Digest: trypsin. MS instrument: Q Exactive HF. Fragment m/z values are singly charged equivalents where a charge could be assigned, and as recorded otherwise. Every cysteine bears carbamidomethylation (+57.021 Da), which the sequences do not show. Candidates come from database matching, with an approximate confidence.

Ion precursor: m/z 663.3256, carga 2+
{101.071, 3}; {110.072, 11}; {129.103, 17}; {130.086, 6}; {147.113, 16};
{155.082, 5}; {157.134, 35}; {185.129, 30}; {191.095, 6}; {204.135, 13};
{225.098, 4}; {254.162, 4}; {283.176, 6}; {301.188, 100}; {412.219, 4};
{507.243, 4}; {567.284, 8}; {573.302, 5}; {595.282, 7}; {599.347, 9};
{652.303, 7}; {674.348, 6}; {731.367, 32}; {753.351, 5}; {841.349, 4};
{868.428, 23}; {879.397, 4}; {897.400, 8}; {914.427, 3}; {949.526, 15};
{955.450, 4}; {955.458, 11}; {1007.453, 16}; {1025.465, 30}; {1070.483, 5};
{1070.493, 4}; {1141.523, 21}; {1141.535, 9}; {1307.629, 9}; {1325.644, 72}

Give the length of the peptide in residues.
14 residues.

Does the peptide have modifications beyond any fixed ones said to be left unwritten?
The answer is no.

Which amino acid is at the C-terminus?
K = lysine.

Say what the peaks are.
101.071 = Q immonium | 110.072 = H immonium | 129.103 = y1-H2O+ | 130.086 = y1-NH3+ | 147.113 = y1+ | 155.082 = PG internal | 157.134 = a2+ | 185.129 = b2+ | 204.135 = y2+ | 225.098 = SH internal | 283.176 = y3-H2O+ | 301.188 = y3+ | 412.219 = y4-NH3+ | 573.302 = y6+ | 595.282 = b6+ | 652.303 = b7+ | 674.348 = y7+ | 731.367 = y8+ | 753.351 = b8+ | 868.428 = y9+ | 879.397 = b10-H2O+ | 897.400 = b10+ | 955.458 = y10+ | 1007.453 = b11-H2O+ | 1025.465 = b11+ | 1070.483 = y11+ | 1141.523 = y12+ | 1325.644 = precursor+

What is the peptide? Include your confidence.
ALADSHGTGSQPGK
Reliability: 99%

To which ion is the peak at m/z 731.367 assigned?
It is y8+ at m/z 731.367: the last 8 residues (GTGSQPGK), charge 1+.